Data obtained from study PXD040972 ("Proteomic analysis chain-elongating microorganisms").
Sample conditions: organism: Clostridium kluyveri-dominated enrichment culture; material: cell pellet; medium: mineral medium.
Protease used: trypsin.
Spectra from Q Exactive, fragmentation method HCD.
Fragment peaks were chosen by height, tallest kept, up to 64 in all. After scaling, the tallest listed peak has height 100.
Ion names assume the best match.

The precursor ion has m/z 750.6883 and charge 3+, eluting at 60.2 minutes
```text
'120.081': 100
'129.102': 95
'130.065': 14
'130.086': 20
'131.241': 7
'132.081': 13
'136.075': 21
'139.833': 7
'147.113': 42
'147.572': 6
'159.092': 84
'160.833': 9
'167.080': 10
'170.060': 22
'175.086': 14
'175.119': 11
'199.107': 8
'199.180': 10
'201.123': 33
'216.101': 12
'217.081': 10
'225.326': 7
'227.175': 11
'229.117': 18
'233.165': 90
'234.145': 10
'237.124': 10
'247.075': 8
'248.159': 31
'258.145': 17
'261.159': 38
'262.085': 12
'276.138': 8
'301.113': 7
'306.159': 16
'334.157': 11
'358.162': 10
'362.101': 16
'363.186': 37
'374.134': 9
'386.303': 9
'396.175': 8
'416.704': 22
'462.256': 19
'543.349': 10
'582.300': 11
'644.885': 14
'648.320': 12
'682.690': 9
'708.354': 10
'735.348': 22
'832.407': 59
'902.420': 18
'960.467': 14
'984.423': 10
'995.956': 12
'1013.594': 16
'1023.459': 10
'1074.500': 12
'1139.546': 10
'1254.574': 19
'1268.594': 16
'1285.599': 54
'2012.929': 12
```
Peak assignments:
120.08 → Imm-F
129.10 → y1-H2O
130.09 → y1-NH3
147.11 → y1
159.09 → Imm-W
201.12 → int EV-CO
217.08 → int SE
229.12 → int EV
233.17 → a2
258.15 → y2-H2O
261.16 → b2
262.09 → int NM[Oxidation]
276.14 → int M[Oxidation]K
306.16 → int FW-CO
334.16 → int FW
363.19 → y3
416.70 → y8++
462.26 → y4
648.32 → y6
735.35 → y7
832.41 → y8
902.42 → y18++
960.47 → y10
1074.50 → y12
1268.59 → y14-NH3
1285.60 → y14
Putative peptide: IFWENM[Oxidation]KPNGGGAPSGEVSEK
ID confidence: very high, 98%
Molecular formula: C98H148N26O33S
Calculated mass: 2249.0423 Da
Observed mass: 2249.043 Da